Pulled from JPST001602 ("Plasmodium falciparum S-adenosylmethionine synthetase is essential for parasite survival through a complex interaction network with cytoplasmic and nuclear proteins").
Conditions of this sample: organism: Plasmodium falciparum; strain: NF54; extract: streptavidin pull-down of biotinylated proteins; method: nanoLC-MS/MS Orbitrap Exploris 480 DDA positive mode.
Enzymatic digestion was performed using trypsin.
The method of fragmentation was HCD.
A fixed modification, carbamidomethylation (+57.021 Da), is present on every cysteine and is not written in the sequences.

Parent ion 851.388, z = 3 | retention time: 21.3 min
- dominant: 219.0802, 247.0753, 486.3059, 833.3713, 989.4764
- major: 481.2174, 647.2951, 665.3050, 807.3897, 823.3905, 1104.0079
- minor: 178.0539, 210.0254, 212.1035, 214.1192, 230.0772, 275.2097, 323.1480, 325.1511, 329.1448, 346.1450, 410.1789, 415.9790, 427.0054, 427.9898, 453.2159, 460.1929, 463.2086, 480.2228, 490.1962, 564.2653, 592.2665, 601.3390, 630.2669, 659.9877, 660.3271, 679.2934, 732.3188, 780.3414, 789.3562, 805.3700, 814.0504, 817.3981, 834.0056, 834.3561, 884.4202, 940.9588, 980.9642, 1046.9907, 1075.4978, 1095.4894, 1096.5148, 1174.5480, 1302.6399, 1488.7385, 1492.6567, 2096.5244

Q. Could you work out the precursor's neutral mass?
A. Applying (m/z − 1.00728) × 3 yields 2551.142 Da.

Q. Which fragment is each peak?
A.
| m/z | ion |
|---|---|
| 275.2097 | y2 +KK |
| 486.3059 | y4 +PN |
| 601.3390 | y5 +D |
| 817.3981 | y7 +TD |
| 1075.4978 | y9 +EE |
| 1174.5480 | y10 +V |
| 1302.6399 | y11 +K |
| 1488.7385 | y13 +SV |
| 940.9588 | y16²⁺ +NYD |
| 989.4764 | y17²⁺ +P |
| 1046.9907 | y18²⁺ +D |
| 1104.0079 | y19²⁺ +N |
| 247.0753 | b2 +DM |
| 346.1450 | b3 +V |
| 460.1929 | b4 +N |
| 980.9642 | y17-NH3²⁺ |
| 1095.4894 | y19-NH3²⁺ |
| 219.0802 | a2 |
| 212.1035 | int(PN) |
| 214.1192 | int(VN) |
| 230.0772 | int(ND) |
| 329.1448 | int(VND) |
| 490.1962 | int(DPNY) |

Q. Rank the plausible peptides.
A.
1) DMVNDPNYDSVKVEETDDPNKK (0.99)

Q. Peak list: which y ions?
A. y2, y4, y5, y7, y9, y10, y11, y13, y16, y17, y18 and y19.

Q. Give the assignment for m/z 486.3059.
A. Identity of m/z 486.3059: y4 - the last 4 residues (PNKK), charge 1+.

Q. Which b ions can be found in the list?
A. b2, b3 and b4.

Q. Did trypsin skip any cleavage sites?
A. Yes, 2: after K12 and K21.